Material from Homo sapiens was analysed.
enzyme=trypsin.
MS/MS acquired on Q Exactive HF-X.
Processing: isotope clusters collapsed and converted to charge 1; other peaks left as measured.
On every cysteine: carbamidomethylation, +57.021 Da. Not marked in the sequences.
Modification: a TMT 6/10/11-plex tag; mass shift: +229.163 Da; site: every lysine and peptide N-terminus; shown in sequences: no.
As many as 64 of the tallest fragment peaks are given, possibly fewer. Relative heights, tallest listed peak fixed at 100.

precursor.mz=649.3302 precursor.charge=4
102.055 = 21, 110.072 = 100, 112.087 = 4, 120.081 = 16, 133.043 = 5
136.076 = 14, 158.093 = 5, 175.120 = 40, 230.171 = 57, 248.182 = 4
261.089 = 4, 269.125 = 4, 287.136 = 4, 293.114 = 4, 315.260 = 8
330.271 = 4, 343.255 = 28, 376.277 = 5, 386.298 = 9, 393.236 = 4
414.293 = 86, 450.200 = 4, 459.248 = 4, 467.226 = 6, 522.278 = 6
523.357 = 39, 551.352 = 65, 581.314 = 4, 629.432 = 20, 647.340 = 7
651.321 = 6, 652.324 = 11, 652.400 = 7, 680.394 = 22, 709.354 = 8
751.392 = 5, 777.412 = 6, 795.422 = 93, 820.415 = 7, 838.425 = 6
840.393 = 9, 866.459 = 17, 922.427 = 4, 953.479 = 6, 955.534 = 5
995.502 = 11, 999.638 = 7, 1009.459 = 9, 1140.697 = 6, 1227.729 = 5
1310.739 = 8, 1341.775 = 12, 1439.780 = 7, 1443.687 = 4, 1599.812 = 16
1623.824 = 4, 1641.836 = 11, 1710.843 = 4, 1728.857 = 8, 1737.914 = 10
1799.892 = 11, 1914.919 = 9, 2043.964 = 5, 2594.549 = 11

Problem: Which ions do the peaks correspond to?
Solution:
immonium E 102.06
immonium H 110.07
immonium R-NH3 112.09
immonium C(cam) 133.04
immonium Y 136.08
y1-NH3+ 158.09
y1+ 175.12
whole tag 230.17
ME internal 261.09
y2-NH3+ 287.14
YE internal 293.11
a1+ 315.26
b1+ 343.26
a2+ 386.30
b2+ 414.29
y3-NH3+ 450.20
y3+ 467.23
a3+ 523.36
b3+ 551.35
CEK internal 647.34
a4+ 652.40
b4+ 680.39
y5+ 709.35
b5-H2O+ 777.41
b5+ 795.42
y6+ 840.39
b6+ 866.46
y7+ 953.48
b7+ 995.50
y8+ 1310.74
y9+ 1439.78
y10+ 1599.81
b10-H2O+ 1623.82
b10+ 1641.84
y11-H2O+ 1710.84
y11+ 1728.86
y12+ 1799.89
y13+ 1914.92
y14+ 2043.96

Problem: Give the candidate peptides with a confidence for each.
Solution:
1. LAHEDAECEKLMELYER (99%)